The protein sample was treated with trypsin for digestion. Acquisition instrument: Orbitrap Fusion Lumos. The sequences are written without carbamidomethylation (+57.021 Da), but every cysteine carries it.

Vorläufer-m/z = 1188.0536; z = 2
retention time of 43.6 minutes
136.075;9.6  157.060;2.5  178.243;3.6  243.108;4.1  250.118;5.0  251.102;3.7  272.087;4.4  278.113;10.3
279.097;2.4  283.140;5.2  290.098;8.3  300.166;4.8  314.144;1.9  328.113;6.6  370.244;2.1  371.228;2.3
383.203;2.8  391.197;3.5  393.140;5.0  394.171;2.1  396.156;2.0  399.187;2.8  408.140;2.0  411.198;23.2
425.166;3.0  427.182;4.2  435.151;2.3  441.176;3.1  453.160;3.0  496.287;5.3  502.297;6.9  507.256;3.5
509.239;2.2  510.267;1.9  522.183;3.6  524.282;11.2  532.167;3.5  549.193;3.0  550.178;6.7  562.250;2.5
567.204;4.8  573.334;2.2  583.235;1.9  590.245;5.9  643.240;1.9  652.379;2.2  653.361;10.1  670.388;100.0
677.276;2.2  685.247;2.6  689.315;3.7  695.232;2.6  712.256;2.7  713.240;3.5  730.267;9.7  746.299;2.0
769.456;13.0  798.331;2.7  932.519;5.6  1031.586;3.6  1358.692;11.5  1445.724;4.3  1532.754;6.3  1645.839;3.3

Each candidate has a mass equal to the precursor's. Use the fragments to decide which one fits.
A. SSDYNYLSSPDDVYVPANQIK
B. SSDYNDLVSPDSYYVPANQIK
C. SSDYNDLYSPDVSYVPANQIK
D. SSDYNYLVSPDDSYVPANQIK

A fits best. Matching b and y ions: 14 for A, 8 for B, 8 for C and 11 for D.

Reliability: 99%
Annotation: y6 (670.388), PANQ internal (411.198), y7 (769.456), y12 (1358.692), PANQI internal (524.282), YN internal (278.113), y6-NH3 (653.361), b6 (730.267), immonium Y (136.075), b3 (290.098), y4 (502.297), b5-NH3 (550.178), PDD internal (328.113), y14 (1532.754), PDDVY internal (590.245), y8 (932.519), PAN internal (283.140), YN-CO internal (250.118), DYN internal (393.140), b5 (567.204), b3-H2O (272.087), y13 (1445.724), PDDV internal (427.182), NQ internal (243.108), PDDVYV internal (689.315), DY-CO internal (251.102), y9 (1031.586), b6-NH3 (713.240), NYL internal (391.197), y15 (1645.839), YNY internal (441.176), b4 (453.160), a4 (425.166), b5-H2O (549.193), b6-H2O (712.256), b2-H2O (157.060), DY internal (279.097), y3-NH3 (371.228), b4-H2O (435.151), y5 (573.334), y3-H2O (370.244), ANQ internal (314.144)